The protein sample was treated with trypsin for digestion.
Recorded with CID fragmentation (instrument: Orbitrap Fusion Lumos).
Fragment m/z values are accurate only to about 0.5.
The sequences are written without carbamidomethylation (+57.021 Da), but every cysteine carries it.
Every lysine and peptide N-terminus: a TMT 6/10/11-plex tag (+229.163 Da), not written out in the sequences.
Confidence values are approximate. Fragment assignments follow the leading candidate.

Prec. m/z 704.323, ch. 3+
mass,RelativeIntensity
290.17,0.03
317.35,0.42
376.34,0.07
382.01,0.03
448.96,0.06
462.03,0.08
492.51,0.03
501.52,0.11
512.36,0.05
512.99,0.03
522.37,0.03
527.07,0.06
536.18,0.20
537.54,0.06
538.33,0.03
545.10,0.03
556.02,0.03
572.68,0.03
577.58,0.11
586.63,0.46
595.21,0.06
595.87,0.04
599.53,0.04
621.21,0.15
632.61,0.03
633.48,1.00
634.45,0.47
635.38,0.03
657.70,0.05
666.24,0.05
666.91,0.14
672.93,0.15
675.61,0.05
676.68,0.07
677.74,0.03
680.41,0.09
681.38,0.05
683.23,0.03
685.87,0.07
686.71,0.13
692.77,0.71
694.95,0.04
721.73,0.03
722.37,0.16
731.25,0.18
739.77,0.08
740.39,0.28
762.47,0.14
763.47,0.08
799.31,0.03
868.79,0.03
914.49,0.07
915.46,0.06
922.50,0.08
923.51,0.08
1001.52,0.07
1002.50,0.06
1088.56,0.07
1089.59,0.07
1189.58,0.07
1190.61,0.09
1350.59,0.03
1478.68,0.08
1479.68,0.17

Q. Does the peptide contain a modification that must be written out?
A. Yes, this peptide carries oxidation on M6.

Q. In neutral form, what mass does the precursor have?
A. 2109.947 Da, i.e. (m/z − 1.00728) × 3.

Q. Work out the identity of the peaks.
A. 376.34 [y1], 633.48 [y3], 317.35 [y3(2+)], 762.47 [y4], 922.50 [y5], 462.03 [y5(2+)], 512.36 [y6(2+)], 556.02 [y7(2+)], 599.53 [y8(2+)], 672.93 [y9(2+)], 522.37 [b2], 680.41 [b4], 914.49 [b6], 1001.52 [b7], 501.52 [b7(2+)], 1088.56 [b8], 1189.58 [b9], 1478.68 [b11], 739.77 [b11(2+)], 586.63 [b9-18(2+)], 634.45 [y3 iso1], 681.38 [b4 iso1], 763.47 [y4 iso1]

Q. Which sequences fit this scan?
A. YESASM[Oxidation]SSTCEPCK
Estimated confidence: 99%
Next best: nothing close

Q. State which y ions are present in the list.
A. y1, y3, y4, y5, y6, y7, y8 and y9.